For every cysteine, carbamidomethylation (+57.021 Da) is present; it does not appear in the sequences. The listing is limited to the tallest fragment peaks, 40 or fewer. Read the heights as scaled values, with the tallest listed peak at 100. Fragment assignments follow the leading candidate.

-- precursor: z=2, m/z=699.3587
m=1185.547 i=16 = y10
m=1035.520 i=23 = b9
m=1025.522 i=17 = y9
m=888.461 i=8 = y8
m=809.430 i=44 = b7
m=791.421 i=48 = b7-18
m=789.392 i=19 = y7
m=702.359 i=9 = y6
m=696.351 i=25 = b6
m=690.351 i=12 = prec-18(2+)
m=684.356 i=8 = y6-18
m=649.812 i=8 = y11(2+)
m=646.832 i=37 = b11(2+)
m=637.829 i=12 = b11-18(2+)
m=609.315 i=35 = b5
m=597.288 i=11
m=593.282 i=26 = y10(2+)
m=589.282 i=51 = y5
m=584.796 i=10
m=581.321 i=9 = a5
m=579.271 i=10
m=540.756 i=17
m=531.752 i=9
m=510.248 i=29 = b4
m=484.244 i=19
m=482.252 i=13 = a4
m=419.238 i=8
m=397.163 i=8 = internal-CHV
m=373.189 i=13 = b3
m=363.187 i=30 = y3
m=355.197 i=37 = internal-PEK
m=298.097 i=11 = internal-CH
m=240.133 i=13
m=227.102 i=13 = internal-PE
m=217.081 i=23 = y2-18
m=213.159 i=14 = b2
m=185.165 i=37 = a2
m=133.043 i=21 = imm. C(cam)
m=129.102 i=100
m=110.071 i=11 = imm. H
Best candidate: VICHVSLPEKES, 99%
Formula: C60H100N16O20S | Calculated monoisotopic mass: 1396.7021 Da | Mass error: +0.6 ppm | Cleavages seen: 9 of 11 | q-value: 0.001 | Protein: Dirigent protein (Mp_4g06150, A0AAF6B6W2) | Protein positions: 163-174 | Taxon: Marchantia polymorpha

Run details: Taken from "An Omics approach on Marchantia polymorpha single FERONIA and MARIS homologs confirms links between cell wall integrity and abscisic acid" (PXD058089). Species: Marchantia polymorpha. Conditions of this sample: run type: fraction series; material: thallus with rhizoids; pooled conditions: Tak-1, Tak-2, Mpfer-1, Mpmri-1; extract: strong cation exchange fractionation; fraction: SCX fraction 8. Digestion protease: trypsin. Instrument and fragmentation method: Q Exactive Plus, HCD.